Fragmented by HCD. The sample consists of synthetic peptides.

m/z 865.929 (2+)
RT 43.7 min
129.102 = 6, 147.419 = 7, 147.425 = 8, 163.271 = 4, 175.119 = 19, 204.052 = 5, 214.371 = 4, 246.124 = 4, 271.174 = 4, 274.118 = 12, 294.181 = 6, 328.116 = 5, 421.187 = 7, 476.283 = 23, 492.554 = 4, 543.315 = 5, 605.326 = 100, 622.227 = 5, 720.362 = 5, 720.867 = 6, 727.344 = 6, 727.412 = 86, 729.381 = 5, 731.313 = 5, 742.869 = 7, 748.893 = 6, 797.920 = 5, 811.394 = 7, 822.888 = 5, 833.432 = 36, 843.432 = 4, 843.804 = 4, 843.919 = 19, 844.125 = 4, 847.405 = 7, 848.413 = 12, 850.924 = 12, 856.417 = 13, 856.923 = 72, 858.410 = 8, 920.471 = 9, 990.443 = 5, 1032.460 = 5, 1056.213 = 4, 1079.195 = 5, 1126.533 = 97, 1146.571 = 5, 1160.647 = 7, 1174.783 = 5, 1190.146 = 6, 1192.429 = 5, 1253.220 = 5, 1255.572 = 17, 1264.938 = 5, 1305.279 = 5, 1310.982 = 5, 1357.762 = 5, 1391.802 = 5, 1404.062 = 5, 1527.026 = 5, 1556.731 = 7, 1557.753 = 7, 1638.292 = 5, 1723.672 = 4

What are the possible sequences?
SWFFSRSLDESTLR
Probability: 0.99

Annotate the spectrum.
175.119 is y(1), 476.283 is y(4), 605.326 is y(5), 720.362 is y(6), 833.432 is y(7), 920.471 is y(8), 729.381 is y(12)²⁺, 274.118 is b(2), 421.187 is b(3), 811.394 is b(6), 1126.533 is b(9), 1255.572 is b(10), 1556.731 is b(13), 271.174 is y(2)-NH3, 1146.571 is y(10)-NH3, 720.867 is y(12)-NH3²⁺, 246.124 is a(2), 856.923 is precursor-H2O²⁺

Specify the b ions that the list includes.
b2, b3, b6, b9, b10 and b13.

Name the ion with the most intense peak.
The annotation at m/z 605.326 is y(5), which stands for the last 5 residues (ESTLR), charge 1+.

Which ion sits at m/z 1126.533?
The peak at m/z 1126.533 comes from b(9), that is, the first 9 residues (SWFFSRSLD), charge 1+.